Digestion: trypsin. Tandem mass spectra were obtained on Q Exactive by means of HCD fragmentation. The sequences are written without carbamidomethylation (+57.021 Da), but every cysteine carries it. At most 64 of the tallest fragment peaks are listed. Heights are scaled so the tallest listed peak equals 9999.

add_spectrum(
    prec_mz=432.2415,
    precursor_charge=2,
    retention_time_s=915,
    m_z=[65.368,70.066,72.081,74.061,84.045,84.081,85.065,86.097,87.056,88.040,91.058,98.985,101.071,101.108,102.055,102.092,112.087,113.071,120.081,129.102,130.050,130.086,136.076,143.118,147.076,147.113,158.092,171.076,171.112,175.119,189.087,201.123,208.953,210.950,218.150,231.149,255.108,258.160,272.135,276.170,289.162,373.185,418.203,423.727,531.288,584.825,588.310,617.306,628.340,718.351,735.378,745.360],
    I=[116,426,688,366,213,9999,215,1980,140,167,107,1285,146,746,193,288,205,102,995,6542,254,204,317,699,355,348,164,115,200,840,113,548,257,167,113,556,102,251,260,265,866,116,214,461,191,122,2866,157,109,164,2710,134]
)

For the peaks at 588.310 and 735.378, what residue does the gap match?
Difference 147.068, in line with phenylalanine (F) (residue mass 147.068).

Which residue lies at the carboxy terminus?
R = arginine.

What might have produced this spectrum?
  KFGLENR, near certain, 99%

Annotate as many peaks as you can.
84.05 -> E-H2O immonium | 84.08 -> K-NH3 immonium | 86.10 -> L/I immonium | 87.06 -> N immonium | 101.11 -> a1 | 102.06 -> E immonium | 112.09 -> R-NH3 immonium | 120.08 -> F immonium | 158.09 -> y1-NH3 | 175.12 -> y1 | 258.16 -> b2-H2O | 272.14 -> y2-NH3 | 276.17 -> b2 | 289.16 -> y2 | 418.20 -> y3 | 423.73 -> p-NH3 2+ | 531.29 -> y4 | 588.31 -> y5 | 718.35 -> y6-NH3 | 735.38 -> y6